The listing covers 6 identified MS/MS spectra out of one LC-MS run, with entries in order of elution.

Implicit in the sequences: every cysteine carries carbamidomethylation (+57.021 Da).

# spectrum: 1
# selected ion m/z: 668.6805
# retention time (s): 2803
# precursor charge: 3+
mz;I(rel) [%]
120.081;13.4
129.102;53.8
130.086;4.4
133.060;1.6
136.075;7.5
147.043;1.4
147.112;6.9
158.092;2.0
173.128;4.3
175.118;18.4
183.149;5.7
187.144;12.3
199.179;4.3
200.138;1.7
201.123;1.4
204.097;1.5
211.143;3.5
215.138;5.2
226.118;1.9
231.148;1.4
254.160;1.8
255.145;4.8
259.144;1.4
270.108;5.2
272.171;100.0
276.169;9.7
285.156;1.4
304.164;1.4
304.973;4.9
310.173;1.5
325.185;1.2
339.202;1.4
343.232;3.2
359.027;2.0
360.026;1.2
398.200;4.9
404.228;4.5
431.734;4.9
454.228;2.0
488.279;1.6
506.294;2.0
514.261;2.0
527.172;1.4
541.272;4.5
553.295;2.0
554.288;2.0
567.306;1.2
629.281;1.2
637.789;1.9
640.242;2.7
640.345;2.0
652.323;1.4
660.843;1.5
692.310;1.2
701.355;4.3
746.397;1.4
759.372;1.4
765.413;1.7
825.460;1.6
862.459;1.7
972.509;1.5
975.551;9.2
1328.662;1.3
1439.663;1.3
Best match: FKQGEDNLVFGVKPGDPR as its M+1 isotope (90%)
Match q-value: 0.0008
Order taken from the database: F1-K2, G4-F10, G11-K13, P14-D16
Interpreted peaks: Imm-F 120.081, y1-NH3 158.092, y1 175.118, y2-H2O 254.160, y2-NH3 255.145, b2-NH3 259.144, PGD internal 270.108, y2 272.171, b2 276.169, VFG internal 304.164, KPGD internal 398.200, b3 404.228, y5 541.272, y8 825.460

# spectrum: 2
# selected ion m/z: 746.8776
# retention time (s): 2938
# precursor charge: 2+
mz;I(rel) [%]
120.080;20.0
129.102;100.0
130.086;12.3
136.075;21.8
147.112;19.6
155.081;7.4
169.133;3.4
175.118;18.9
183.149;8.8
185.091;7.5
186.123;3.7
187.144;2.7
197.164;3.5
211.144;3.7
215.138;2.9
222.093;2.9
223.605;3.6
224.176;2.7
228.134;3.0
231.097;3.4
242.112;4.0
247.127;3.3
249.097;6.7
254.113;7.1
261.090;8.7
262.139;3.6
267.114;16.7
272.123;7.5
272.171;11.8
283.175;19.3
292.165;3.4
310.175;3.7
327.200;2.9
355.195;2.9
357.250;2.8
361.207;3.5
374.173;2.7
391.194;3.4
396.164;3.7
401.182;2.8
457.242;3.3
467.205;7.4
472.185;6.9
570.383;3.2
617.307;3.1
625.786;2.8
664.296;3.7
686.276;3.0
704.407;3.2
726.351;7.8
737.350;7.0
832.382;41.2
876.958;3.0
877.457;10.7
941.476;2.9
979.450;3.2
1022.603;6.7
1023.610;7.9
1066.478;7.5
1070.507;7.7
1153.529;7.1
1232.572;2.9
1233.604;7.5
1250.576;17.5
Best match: KLPSSFPAGMDVDK as its M+1 isotope (99%)
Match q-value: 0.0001
Order taken from the database: K1-L2, P7-A8, G9-D11
Interpreted peaks: Imm-F 120.080, y1-H2O 129.102, y1-NH3 130.086, y1 147.112, b2-H2O 224.176, PSS-H2O internal 254.113, y2 262.139, PSS internal 272.123, y3 361.207, PAGMD internal 472.185, y12 2+ 625.786, y6 664.296, y8 832.382, y9 979.450, y10 1066.478, y11 1153.529, y12-H2O 1232.572, y12 1250.576

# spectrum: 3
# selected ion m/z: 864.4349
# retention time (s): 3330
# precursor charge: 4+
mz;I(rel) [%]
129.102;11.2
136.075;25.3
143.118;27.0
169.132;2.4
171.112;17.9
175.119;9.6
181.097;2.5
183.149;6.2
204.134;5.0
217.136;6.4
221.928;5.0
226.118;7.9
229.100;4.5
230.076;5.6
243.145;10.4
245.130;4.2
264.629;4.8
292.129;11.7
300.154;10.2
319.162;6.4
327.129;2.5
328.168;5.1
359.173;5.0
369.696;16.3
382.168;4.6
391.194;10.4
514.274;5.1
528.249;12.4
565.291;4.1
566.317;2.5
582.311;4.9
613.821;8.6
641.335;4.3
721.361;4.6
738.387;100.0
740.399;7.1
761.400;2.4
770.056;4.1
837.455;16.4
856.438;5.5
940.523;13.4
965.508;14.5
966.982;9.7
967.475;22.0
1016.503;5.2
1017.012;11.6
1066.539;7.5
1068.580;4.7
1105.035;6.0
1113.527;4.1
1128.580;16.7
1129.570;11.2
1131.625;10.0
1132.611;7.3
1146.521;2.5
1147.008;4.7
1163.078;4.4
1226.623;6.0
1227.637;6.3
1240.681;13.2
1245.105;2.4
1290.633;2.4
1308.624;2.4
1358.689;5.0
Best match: GIELAVRPHSAPEYKDETMTVYQVPIHSER as its M+2 isotope (90%)
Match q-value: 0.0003
Order taken from the database: G1-I2, L4-A11, P12-Y14, K15-T20, S28-E29
Interpreted peaks: Imm-Y 136.075, a2 143.118, b2 171.112, y1 175.119, y4 2+ 264.629, YQ internal 292.129, b3 300.154, y6 2+ 369.696, y3 391.194, y4 528.249, b11 2+ 566.317, y5 641.335, y6-NH3 721.361, y6 738.387, y7 837.455, y8 965.508, y16 2+ 966.982, y16 2+ M+1 967.475, b20-NH3 2+ 1105.035, y9 1128.580, b11 1131.625, b21 2+ 1163.078, y10 1227.637, b23 2+ 1308.624

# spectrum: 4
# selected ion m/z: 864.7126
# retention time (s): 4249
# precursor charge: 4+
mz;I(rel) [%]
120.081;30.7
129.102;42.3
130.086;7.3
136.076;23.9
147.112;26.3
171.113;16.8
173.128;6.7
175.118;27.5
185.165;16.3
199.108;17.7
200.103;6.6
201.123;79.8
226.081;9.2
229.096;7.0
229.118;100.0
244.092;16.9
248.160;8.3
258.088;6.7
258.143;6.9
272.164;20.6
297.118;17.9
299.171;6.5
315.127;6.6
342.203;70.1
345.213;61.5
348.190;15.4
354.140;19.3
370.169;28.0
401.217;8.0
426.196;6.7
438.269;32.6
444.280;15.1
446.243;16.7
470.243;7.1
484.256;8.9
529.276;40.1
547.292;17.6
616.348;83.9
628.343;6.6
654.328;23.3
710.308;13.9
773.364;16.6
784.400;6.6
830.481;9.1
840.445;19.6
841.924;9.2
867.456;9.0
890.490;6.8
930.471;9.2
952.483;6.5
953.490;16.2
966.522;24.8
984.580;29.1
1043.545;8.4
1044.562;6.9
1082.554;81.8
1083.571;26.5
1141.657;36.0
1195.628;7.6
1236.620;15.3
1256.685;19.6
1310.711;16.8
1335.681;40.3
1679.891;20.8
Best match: DLIVPTGNPQDGKDLIVPTGNPQDGKDLIVPTK as its M+1 isotope (90%)
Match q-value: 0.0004
Order taken from the database: D1-L2, V4-K13, D14-V17, P18-N21, P22-I29
Interpreted peaks: y1-H2O 129.102, y1-NH3 130.086, y1 147.112, a2 201.123, b2 229.118, y2 248.160, b3 342.203, y3 345.213, PTGN internal 370.169, y4 444.280, y16 2+ 840.445, y12 1310.711, b13 1335.681, y16 1679.891

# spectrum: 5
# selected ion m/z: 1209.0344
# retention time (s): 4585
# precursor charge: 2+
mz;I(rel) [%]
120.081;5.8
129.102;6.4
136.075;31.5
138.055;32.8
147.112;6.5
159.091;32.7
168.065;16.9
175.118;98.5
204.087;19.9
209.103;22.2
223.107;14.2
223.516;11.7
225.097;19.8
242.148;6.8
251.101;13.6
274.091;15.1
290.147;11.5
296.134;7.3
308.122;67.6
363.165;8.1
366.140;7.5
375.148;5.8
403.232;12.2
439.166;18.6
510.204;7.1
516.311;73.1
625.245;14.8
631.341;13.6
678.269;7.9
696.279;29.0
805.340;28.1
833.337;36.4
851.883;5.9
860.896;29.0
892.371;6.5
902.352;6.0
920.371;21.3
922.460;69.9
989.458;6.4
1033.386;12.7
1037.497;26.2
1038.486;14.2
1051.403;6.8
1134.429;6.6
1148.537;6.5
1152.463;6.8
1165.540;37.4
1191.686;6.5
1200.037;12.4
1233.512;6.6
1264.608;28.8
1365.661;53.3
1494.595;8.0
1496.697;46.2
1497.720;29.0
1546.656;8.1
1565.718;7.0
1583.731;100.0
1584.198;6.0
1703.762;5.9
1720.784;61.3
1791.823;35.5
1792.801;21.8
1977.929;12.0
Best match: SYGMWAHSMTVQDYQDLIDR as its M+1 isotope (99%)
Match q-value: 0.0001
Order taken from the database: S1-Y2, Y14-Q15
Interpreted peaks: Imm-Y 136.075, Imm-W 159.091, y1 175.118, AH internal 209.103, a2 223.107, HS internal 225.097, b2 251.101, y2 290.147, AHS internal 296.134, b3 308.122, GMW internal 375.148, y3 403.232, b4 439.166, y4 516.311, b5 625.245, y5 631.341, b6-H2O 678.269, b6 696.279, a7 805.340, b7 833.337, y14-H2O 2+ 851.883, y14 2+ 860.896, a8 892.371, b8-H2O 902.352, b8 920.371, y7 922.460, y16 2+ 989.458, b9-H2O 1033.386, y8 1037.497, b9 1051.403, b10-H2O 1134.429, y9-NH3 1148.537, b10 1152.463, y9 1165.540, parent-NH3 2+ 1200.037, b11-H2O 1233.512, y10 1264.608, y11 1365.661, b13 1494.595, y12 1496.697, y13-H2O 1565.718, y13 1583.731, y14-NH3 1703.762, y14 1720.784, y15 1791.823, y16 1977.929

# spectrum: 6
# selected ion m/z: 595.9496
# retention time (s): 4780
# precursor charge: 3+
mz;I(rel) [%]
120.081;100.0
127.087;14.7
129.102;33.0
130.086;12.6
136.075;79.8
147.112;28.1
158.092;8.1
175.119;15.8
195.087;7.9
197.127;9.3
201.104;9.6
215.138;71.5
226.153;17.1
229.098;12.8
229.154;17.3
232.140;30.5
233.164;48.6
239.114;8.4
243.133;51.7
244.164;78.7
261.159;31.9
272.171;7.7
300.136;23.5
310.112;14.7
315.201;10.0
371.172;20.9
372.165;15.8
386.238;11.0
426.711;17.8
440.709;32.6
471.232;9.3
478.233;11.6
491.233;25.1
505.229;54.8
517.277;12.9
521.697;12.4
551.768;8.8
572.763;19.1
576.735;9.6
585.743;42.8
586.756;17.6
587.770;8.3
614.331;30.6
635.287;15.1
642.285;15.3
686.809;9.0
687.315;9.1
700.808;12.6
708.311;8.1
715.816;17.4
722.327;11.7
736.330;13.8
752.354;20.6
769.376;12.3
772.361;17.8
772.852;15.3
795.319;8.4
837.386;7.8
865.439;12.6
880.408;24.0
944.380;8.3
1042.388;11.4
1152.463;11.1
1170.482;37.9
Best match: LELFLPEEYPMAAPK with a calcium ion in place of two protons (+37.947 Da); the site is not settled (90%)
Interpreted peaks: Imm-F 120.081, y1-H2O 129.102, y1-NH3 130.086, Imm-Y 136.075, y1 147.112, PM-CO internal 201.104, a2 215.138, y2-H2O 226.153, PM internal 229.098, LF-CO internal 233.164, b2 243.133, y2 244.164, LF internal 261.159, PMA internal 300.136, y3 315.201, PMAA internal 371.172, y4 386.238, y5 517.277, y10-H2O 2+ 576.735, y10 2+ 585.743, y6 614.331, y11 2+ 642.285, y12 2+ 715.816, y13 2+ 772.361, y8 944.380, y10-H2O 1152.463, y10 1170.482

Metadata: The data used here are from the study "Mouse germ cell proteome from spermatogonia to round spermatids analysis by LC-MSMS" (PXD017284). The specimen is from Mus musculus. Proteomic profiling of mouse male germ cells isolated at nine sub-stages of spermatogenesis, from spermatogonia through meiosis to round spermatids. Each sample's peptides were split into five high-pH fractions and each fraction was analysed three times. Sample details: material: male germ cells; fraction: fraction 3. Enzyme used for proteolysis: trypsin. Mass spectrometer Q Exactive HF, fragmentation HCD.